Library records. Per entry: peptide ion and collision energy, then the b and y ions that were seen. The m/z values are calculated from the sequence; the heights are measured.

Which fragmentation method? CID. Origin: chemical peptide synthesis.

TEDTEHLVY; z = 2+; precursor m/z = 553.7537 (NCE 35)
<pre>
mz:182.081 intensity:42 label:y1
mz:231.098 intensity:14 label:b2
mz:281.150 intensity:5 label:y2
mz:346.124 intensity:5 label:b3
mz:381.195 intensity:2 label:y6^2+
mz:413.682 intensity:10 label:b7^2+
mz:447.172 intensity:1 label:b4
mz:463.217 intensity:48 label:b8^2+
mz:531.293 intensity:13 label:y4
mz:660.335 intensity:2 label:y5
mz:713.274 intensity:4 label:b6
mz:761.383 intensity:5 label:y6
mz:826.358 intensity:21 label:b7
mz:876.410 intensity:34 label:y7
mz:925.426 intensity:100 label:b8
mz:1005.452 intensity:3 label:y8
</pre>

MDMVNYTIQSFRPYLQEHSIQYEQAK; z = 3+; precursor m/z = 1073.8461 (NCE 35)
<pre>
mz:346.208 intensity:2 label:y3
mz:378.115 intensity:7 label:b3
mz:475.251 intensity:4 label:y4
mz:477.184 intensity:2 label:b4
mz:552.278 intensity:4 label:y9^2+
mz:591.227 intensity:4 label:b5
mz:616.799 intensity:2 label:y10^2+
mz:638.314 intensity:8 label:y5
mz:680.828 intensity:3 label:y11^2+
mz:737.370 intensity:7 label:y12^2+
mz:754.290 intensity:5 label:b6
mz:766.373 intensity:7 label:y6
mz:792.371 intensity:1 label:b13^2+
mz:818.902 intensity:3 label:y13^2+
mz:855.338 intensity:4 label:b7
mz:867.428 intensity:19 label:y14^2+
mz:873.903 intensity:2 label:b14^2+
mz:879.457 intensity:10 label:y7
mz:930.445 intensity:2 label:b15^2+
mz:945.479 intensity:31 label:y15^2+
mz:966.489 intensity:23 label:y8
mz:968.422 intensity:8 label:b8
mz:994.474 intensity:3 label:b16^2+
mz:1019.013 intensity:18 label:y16^2+
mz:1058.995 intensity:5 label:b17^2+
mz:1062.529 intensity:46 label:y17^2+
mz:1096.480 intensity:3 label:b9
mz:1103.548 intensity:14 label:y9
mz:1126.558 intensity:41 label:y18^2+
mz:1127.525 intensity:22 label:b18^2+
mz:1171.041 intensity:9 label:b19^2+
mz:1183.512 intensity:45 label:b10
mz:1227.583 intensity:4 label:b20^2+
mz:1232.591 intensity:7 label:y10
mz:1233.624 intensity:93 label:y20^2+
mz:1291.612 intensity:10 label:b21^2+
mz:1315.156 intensity:53 label:y21^2+
mz:1330.581 intensity:2 label:b11
mz:1360.649 intensity:4 label:y11
mz:1372.177 intensity:100 label:y22^2+
mz:1373.144 intensity:70 label:b22^2+
mz:1421.712 intensity:23 label:y23^2+
mz:1437.665 intensity:10 label:b23^2+
mz:1473.733 intensity:4 label:y12
mz:1486.682 intensity:14 label:b12
mz:1501.694 intensity:8 label:b24^2+
mz:1537.213 intensity:5 label:b25^2+
mz:1544.745 intensity:5 label:y25^2+
mz:1733.849 intensity:4 label:y14
mz:1746.798 intensity:1 label:b14
mz:1859.882 intensity:2 label:b15
</pre>

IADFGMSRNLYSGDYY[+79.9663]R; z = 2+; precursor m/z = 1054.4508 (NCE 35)
<pre>
mz:581.212 intensity:35 label:y3
mz:635.286 intensity:1 label:b6
mz:696.239 intensity:5 label:y4
mz:737.312 intensity:2 label:y11^2+
mz:753.260 intensity:7 label:y5
mz:764.348 intensity:2 label:b14^2+
mz:802.832 intensity:3 label:y12^2+
mz:831.343 intensity:3 label:y13^2+
mz:840.292 intensity:12 label:y6
mz:878.419 intensity:5 label:b8
mz:904.877 intensity:100 label:y14^2+
mz:962.390 intensity:20 label:y15^2+
mz:967.395 intensity:2 label:b16^2+
mz:992.462 intensity:5 label:b9
mz:997.909 intensity:10 label:y16^2+
mz:1003.356 intensity:8 label:y7
mz:1105.546 intensity:7 label:b10
mz:1116.440 intensity:5 label:y8
mz:1230.483 intensity:6 label:y9
mz:1268.609 intensity:10 label:b11
mz:1355.641 intensity:3 label:b12
mz:1412.663 intensity:2 label:b13
mz:1527.690 intensity:22 label:b14
mz:1933.783 intensity:4 label:b16
</pre>

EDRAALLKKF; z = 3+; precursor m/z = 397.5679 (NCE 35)
<pre>
mz:166.086 intensity:28 label:y1
mz:268.184 intensity:17 label:y4^2+
mz:294.181 intensity:17 label:y2
mz:324.726 intensity:28 label:y5^2+
mz:360.244 intensity:6 label:y6^2+
mz:422.276 intensity:28 label:y3
mz:472.215 intensity:6 label:b4
mz:473.813 intensity:17 label:y8^2+
mz:513.309 intensity:100 label:b9^2+
mz:531.327 intensity:6 label:y9^2+
mz:535.360 intensity:39 label:y4
mz:543.252 intensity:28 label:b5
mz:648.444 intensity:11 label:y5
mz:656.336 intensity:17 label:b6
mz:769.420 intensity:6 label:b7
mz:897.515 intensity:6 label:b8
</pre>